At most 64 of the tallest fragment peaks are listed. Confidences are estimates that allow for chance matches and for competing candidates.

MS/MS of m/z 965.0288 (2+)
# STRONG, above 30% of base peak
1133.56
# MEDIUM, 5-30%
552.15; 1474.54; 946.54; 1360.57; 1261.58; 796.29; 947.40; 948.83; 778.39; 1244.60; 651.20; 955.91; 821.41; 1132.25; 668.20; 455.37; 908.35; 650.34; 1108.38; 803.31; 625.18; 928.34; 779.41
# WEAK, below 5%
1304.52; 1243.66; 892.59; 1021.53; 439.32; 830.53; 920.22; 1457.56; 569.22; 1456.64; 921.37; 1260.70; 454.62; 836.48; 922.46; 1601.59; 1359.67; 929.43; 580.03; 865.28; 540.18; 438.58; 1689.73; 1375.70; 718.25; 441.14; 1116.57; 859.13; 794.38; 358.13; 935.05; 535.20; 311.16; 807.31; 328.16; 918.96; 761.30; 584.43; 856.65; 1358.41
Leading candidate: no peptide assigned
Neutral mass: 1928.043 Da

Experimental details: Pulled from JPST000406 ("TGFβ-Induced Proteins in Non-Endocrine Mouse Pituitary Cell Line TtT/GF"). The biological source of the sample is Mus musculus. Conditions of this sample: strain: TtT/GF; material: cultured cells; silac mix: vehicle (light) and TGFβ (heavy); fraction: fraction 21. The enzyme used for digestion was trypsin. The spectra were recorded on LTQ Orbitrap. Fragments were measured at unit resolution, so match them within 0.5 m/z.